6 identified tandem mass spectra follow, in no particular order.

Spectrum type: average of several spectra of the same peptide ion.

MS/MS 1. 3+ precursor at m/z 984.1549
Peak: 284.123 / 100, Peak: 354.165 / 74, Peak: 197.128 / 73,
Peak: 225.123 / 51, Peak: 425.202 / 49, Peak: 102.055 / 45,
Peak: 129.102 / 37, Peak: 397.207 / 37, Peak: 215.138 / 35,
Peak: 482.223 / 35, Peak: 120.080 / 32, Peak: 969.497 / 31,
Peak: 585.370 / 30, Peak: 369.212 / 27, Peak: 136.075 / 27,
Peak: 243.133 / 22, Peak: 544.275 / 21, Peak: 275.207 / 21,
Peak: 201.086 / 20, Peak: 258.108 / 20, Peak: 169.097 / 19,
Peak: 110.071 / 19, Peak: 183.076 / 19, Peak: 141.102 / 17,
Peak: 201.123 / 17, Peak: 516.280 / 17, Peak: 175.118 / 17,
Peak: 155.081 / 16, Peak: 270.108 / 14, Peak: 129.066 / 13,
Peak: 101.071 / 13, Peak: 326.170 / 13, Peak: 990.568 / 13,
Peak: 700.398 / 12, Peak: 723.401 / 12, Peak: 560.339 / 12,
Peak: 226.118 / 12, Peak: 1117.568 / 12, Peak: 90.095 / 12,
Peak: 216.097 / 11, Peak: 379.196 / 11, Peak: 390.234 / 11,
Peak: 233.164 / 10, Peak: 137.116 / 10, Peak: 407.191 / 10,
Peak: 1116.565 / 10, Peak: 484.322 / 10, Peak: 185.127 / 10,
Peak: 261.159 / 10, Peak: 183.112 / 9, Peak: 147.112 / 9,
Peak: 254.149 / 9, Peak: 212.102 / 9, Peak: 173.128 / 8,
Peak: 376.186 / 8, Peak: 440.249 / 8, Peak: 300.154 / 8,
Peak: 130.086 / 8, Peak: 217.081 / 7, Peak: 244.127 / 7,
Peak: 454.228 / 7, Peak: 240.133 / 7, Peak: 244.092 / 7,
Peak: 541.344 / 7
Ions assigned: {"y1 +R": 175.118, "y4 +PIV": 484.322, "y5 +T": 585.370, "y6 +D": 700.398, "y9 +PGD": 969.497, "y10 +F": 1116.565, "b2 +EL": 243.133, "b2-H2O": 225.123, "a1": 102.055, "a2": 215.138, "internal PGD": 270.108, "immonium Q": 101.071, "immonium F": 120.080, "immonium Y": 136.075, "y10 13C": 1117.568}
Ranked matches:
1. ELVEMEVRELLSQYDFPGDDTPIVR [fairly confident, 90%]
Modifications: none; Elemental formula: C130H204N32O44S; Cleavages seen: 7 of 24; Order not shown by the fragments: E1-L2, V3-D15, P17-D19, P22-V24

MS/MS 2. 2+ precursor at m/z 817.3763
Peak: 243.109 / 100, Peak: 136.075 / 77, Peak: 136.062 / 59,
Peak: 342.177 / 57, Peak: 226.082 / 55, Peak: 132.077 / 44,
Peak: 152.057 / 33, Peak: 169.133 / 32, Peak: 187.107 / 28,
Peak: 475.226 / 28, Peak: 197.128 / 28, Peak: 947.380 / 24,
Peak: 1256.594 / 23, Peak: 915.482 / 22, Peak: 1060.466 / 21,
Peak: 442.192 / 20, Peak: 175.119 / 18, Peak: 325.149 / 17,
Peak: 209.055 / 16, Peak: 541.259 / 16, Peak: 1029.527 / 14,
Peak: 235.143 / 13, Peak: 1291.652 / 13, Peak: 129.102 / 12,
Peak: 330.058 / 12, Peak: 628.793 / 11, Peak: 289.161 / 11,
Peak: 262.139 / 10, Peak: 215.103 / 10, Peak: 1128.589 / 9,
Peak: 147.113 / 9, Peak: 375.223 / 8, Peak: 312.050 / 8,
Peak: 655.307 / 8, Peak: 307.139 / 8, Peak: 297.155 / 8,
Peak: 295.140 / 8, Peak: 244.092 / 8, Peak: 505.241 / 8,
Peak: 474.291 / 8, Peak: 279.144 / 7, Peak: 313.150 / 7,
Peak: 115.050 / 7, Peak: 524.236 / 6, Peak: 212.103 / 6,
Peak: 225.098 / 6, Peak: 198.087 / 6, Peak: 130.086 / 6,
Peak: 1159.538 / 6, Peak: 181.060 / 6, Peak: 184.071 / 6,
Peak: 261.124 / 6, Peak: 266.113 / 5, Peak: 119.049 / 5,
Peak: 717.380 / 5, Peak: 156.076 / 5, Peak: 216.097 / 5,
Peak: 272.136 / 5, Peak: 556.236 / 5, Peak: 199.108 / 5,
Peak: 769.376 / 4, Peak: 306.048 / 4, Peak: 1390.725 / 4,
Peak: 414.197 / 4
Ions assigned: {"y1 +R": 175.119, "y2 +N": 289.161, "y8": 947.380, "y9 +I": 1060.466, "y11 +PV": 1256.594, "y11²⁺": 628.793, "b2 +DV": 215.103, "b4 +YP": 475.226, "b10": 1159.538, "y2-NH3": 272.136, "a2": 187.107, "immonium Y": 136.075}
Ranked matches:
1. DVYPVIENNN[Deamidated]GENR [fairly confident, 85%]
2. DVYPVIEN[Deamidated]NNGENR [doubtful, 10%]
3. DVYPVIENN[Deamidated]NGENR [doubtful, 5%]
The fragments leave the site open.
Modifications: deamidation on N10; Elemental formula: C68H104N20O27; Cleavages seen: 8 of 13; Order not shown by the fragments: D1-V2, E7-N10, G11-E12

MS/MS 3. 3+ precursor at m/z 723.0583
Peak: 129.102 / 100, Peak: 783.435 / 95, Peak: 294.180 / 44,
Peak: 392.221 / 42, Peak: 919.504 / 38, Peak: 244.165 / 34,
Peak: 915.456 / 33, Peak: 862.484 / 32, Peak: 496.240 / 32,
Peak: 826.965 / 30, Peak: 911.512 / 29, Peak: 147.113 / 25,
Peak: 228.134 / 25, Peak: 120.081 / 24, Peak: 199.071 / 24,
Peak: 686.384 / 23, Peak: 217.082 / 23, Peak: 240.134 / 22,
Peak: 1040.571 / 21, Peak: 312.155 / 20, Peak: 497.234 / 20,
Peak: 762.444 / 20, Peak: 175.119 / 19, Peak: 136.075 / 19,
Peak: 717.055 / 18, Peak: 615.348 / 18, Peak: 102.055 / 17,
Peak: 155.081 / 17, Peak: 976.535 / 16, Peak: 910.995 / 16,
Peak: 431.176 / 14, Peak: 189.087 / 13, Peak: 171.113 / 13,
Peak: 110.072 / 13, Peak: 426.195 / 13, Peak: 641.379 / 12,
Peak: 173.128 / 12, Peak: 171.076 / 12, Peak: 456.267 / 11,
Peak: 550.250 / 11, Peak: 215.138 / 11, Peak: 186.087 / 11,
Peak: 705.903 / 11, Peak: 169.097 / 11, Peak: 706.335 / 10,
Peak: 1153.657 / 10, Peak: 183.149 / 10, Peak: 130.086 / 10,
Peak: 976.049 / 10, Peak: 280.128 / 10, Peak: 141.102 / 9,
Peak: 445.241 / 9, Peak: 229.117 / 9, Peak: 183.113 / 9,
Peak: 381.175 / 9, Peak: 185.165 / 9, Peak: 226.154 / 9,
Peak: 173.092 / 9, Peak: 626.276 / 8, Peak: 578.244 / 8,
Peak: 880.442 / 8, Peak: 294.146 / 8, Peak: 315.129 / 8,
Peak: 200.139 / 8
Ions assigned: {"y1 +K": 147.113, "y2 +P": 244.165, "y4 +SN": 445.241, "y6 +GI": 615.348, "y7 +A": 686.384, "y8 +P": 783.435, "y8²⁺": 392.221, "y9²⁺ +K": 456.267, "y10 +E": 1040.571, "y11 +I": 1153.657, "y12²⁺ +K": 641.379, "y13²⁺ +E": 705.903, "y14²⁺ +L": 762.444, "y15²⁺ +E": 826.965, "y16²⁺ +A": 862.484, "y17²⁺ +N": 919.504, "y18²⁺ +L": 976.049, "b2 +ES": 217.082, "y1-H2O": 129.102, "y1-NH3": 130.086, "y2-H2O": 226.154, "y17-NH3²⁺": 910.995, "b2-H2O": 199.071, "b3-H2O": 312.155, "b4-H2O": 426.195, "b5-H2O": 497.234, "b6-H2O": 626.276, "a1": 102.055, "a2": 189.087, "parent-H2O³⁺": 717.055, "internal PA-CO": 141.102, "internal PA": 169.097, "internal GI": 171.113, "internal NA": 186.087, "internal LN-CO": 200.139, "internal LN": 228.134, "internal NAE": 315.129, "y17-NH3²⁺ 13C": 911.512, "y18²⁺ 13C": 976.535}
Ranked matches:
1. ESLNAELEKIEKPAGISNPK [confident, 99%]
Modifications: none; Elemental formula: C94H159N25O33; Cleavages seen: 16 of 19; Order not shown by the fragments: E1-S2, G15-I16, S17-N18

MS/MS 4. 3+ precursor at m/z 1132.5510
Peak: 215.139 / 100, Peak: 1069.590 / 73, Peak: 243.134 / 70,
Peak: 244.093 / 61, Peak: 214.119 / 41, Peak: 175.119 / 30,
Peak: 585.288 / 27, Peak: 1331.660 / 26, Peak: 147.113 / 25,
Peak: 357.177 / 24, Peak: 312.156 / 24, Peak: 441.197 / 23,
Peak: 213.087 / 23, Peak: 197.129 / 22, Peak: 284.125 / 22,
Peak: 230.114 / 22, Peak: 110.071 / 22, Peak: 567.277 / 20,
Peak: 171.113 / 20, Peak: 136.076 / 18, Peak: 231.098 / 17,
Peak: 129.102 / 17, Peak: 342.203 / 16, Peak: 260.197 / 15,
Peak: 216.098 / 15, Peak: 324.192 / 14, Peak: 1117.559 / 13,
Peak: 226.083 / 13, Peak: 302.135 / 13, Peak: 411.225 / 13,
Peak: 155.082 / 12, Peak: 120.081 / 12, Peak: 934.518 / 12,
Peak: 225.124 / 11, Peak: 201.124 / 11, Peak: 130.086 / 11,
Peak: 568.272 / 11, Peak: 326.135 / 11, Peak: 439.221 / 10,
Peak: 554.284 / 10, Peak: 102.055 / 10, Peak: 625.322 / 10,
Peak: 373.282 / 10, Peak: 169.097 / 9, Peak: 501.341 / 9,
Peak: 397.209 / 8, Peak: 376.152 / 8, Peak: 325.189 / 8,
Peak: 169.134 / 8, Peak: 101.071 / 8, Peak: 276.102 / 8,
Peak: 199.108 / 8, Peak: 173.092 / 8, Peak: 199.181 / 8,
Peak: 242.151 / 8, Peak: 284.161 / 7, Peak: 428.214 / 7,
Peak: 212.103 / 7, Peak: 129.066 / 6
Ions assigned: {"y1 +K": 147.113, "y2 +I": 260.197, "y3 +L": 373.282, "y4 +Q": 501.341, "b2 +EI": 243.134, "b3 +V": 342.203, "b5 +NE": 585.288, "y1-H2O": 129.102, "y1-NH3": 130.086, "b2-H2O": 225.124, "b3-H2O": 324.192, "b4-NH3": 439.221, "b5-H2O": 567.277, "a1": 102.055, "a2": 215.139, "internal ATE-H2O": 284.125, "internal ATE": 302.135, "internal PDV": 312.156, "internal NEI": 357.177, "internal YPD": 376.152, "internal NEIA": 428.214, "internal PDVE": 441.197, "internal PDVEL": 554.284, "internal PDVELA": 625.322, "immonium Q": 101.071, "immonium H": 110.071, "immonium Y": 136.076, "b5-H2O 13C": 568.272}
Ranked matches:
1. EIVNEIATEYPDVELAHM[Oxidation]YIDNATM[Oxidation]QLIK [fairly confident, 90%]
Modifications: oxidation on M18 and oxidation on M25; Elemental formula: C149H235N35O51S2; Cleavages seen: 7 of 28; Order not shown by the fragments: E1-I2, N4-E5, I6-M25

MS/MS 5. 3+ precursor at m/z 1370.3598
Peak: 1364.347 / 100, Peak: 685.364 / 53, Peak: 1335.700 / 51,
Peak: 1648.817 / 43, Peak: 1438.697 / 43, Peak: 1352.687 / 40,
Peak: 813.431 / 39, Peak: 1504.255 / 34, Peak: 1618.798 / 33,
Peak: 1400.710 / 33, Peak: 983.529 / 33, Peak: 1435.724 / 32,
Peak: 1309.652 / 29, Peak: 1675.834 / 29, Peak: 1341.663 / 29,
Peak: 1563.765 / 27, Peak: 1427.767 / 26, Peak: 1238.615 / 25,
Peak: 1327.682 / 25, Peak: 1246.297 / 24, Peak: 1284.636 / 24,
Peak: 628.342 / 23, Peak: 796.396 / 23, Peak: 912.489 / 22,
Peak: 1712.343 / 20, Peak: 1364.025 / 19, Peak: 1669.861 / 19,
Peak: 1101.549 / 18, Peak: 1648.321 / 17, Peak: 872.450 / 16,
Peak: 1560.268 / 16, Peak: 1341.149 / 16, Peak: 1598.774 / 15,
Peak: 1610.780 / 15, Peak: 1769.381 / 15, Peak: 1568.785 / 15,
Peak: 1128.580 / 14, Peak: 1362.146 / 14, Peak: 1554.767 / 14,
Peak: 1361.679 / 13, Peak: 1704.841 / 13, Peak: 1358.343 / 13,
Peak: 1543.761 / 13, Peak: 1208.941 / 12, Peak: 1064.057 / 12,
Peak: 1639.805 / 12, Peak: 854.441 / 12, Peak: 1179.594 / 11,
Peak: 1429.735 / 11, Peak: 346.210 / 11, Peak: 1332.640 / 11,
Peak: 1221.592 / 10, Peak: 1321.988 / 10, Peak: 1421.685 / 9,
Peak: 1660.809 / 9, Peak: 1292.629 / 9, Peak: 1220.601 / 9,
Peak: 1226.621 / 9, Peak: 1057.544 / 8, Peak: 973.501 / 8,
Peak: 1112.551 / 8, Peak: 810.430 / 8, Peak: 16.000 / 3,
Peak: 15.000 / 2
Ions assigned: {"y3 +QAK": 346.210, "y6 +PNA": 628.342, "y7 +G": 685.364, "y8 +Q": 813.431, "y9 +V": 912.489, "y10 +A": 983.529, "y14": 1427.767, "y20²⁺": 1064.057, "y21²⁺ +E": 1128.580, "y25²⁺": 1335.700, "y27²⁺ +AE": 1435.724, "y28²⁺ +H": 1504.255, "y29²⁺ +Q[Deamidated]": 1568.785, "y31²⁺ +IT": 1675.834, "y34³⁺ +LSW": 1246.297, "y35³⁺ +D": 1284.636, "b7": 872.450, "b8 +T": 973.501, "b21²⁺": 1226.621, "b23²⁺ +DD": 1341.663, "b27²⁺": 1563.765, "b29²⁺ +AV": 1648.817, "y8-NH3": 796.396, "y16-H2O": 1639.805, "y29-NH3²⁺": 1560.268, "y30-NH3²⁺": 1610.780, "b7-H2O": 854.441, "b10-H2O": 1221.592, "b11-H2O": 1292.629, "b12-H2O": 1421.685, "b23-H2O²⁺": 1332.640, "b27-H2O²⁺": 1554.767, "parent-H2O³⁺": 1364.347}
Ranked matches:
1. EKDLSWITQ[Deamidated]HAEPFGIEITVRDDLSMIAVQGPNAQAK [fairly confident, 85%]
2. another sequence or form [doubtful, 15%]
Modifications: deamidation on Q9; Elemental formula: C181H286N48O59S; Cleavages seen: 18 of 36; Order not shown by the fragments: E1-K2, L4-W6, A11-E12, P13-I16, I18-R21, L24-I27, P32-A34, Q35-K37

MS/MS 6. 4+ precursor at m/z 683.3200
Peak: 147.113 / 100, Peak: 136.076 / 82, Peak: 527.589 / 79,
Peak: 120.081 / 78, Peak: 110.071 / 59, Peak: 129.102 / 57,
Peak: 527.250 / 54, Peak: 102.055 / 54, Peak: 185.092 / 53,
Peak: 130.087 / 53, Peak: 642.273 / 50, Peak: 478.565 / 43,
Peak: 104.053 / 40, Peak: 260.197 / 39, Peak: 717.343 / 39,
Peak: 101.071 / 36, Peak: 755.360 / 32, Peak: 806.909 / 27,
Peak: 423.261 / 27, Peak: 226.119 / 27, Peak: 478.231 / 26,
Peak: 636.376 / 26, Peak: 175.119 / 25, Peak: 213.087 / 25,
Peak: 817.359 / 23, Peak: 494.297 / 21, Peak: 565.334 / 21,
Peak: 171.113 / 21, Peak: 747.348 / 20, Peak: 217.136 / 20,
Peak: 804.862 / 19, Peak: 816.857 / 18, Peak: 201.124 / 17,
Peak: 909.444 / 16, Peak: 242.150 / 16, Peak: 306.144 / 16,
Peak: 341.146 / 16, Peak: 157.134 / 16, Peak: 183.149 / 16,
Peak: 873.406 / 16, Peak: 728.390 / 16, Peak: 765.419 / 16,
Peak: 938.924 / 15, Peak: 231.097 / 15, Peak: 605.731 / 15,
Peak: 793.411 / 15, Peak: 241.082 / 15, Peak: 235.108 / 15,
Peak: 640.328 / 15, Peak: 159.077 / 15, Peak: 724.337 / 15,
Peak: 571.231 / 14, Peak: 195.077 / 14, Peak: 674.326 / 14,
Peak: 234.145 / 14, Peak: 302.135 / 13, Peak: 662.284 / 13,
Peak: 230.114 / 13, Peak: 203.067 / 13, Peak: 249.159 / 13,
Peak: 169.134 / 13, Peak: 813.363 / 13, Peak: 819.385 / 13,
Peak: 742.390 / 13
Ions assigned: {"y1 +K": 147.113, "y2 +I": 260.197, "y3 +Y": 423.261, "y4 +A": 494.297, "y5 +A": 565.334, "y6 +A": 636.376, "y7 +E": 765.419, "y16²⁺": 816.857, "y17²⁺ +I": 873.406, "y18²⁺ +M": 938.924, "b2 +DP": 213.087, "b3 +Q": 341.146, "b5 +TE": 571.231, "b6 +A": 642.273, "b7 +I": 755.360, "y1-H2O": 129.102, "y1-NH3": 130.087, "b2-H2O": 195.077, "a2": 185.092, "internal TEA": 302.135, "internal AAY": 306.144, "internal PQTEA": 527.250, "internal PQTEAI": 640.328, "immonium Q": 101.071, "immonium E": 102.055, "immonium M": 104.053, "immonium Y": 136.076, "y16²⁺ 13C": 817.359}
Ranked matches:
1. DPQTEAIVMIGEIGGSAEEEAAAYIK with a potassium ion in place of a proton (+37.956 Da); the site is not settled [confident, 99%]

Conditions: organism=Escherichia coli. The method of fragmentation was HCD.